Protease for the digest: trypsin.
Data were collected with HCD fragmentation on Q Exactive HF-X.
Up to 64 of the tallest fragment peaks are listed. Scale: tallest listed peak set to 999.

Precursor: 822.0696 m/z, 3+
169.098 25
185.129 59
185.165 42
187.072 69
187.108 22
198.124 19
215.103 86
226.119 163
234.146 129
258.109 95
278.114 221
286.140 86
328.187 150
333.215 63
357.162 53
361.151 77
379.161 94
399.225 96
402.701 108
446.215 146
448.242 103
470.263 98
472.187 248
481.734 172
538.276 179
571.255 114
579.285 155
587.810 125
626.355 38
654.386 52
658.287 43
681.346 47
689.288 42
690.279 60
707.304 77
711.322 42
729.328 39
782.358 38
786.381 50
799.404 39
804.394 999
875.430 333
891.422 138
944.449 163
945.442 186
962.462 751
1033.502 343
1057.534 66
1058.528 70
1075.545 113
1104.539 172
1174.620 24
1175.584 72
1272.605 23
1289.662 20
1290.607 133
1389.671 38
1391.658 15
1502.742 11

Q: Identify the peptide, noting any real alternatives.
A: YNTAADALAALVDAAASAPQMDVSK
Match confidence: secure
Other contenders: none close

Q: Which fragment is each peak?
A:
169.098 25 internal AP
185.129 59 internal AL
185.165 42 n/a
187.072 69 internal AD
187.108 22 internal VS
198.124 19 internal PQ-CO
215.103 86 internal VD
226.119 163 internal PQ
234.146 129 y2
258.109 95 internal AAD
278.114 221 b2
286.140 86 internal VDA
328.187 150 internal LVD
333.215 63 y3
357.162 53 internal PQM
361.151 77 b3-H2O
379.161 94 b3
399.225 96 internal ALVD
402.701 108 y7++
446.215 146 n/a
448.242 103 y4
470.263 98 n/a
472.187 248 internal PQMD
481.734 172 y9++
538.276 179 n/a
571.255 114 internal PQMDV
579.285 155 y5
587.810 125 n/a
626.355 38 n/a
654.386 52 n/a
658.287 43 internal PQMDVS
681.346 47 n/a
689.288 42 b7-H2O
690.279 60 b7-NH3
707.304 77 b7
711.322 42 n/a
729.328 39 n/a
782.358 38 n/a
786.381 50 y7-H2O
799.404 39 n/a
804.394 999 y7
875.430 333 y8
891.422 138 b9
944.449 163 b10-H2O
945.442 186 b10-NH3
962.462 751 b10
1033.502 343 y10
1057.534 66 b11-H2O
1058.528 70 b11-NH3
1075.545 113 b11
1104.539 172 y11
1174.620 24 b12
1175.584 72 y12
1272.605 23 b13-NH3
1289.662 20 n/a
1290.607 133 y13
1389.671 38 y14
1391.658 15 n/a
1502.742 11 b16

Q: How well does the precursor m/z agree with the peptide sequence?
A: theoretical_mz=822.0723; error=-3.3 ppm.

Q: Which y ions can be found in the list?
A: y2, y3, y4, y5, y7, y8, y9, y10, y11, y12, y13 and y14.

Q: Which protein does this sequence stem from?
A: Nuclear receptor corepressor 1 (Ncor1, Q60974), residues 1830 to 1854.

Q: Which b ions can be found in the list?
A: b2, b3, b7, b9, b10, b11, b12 and b16.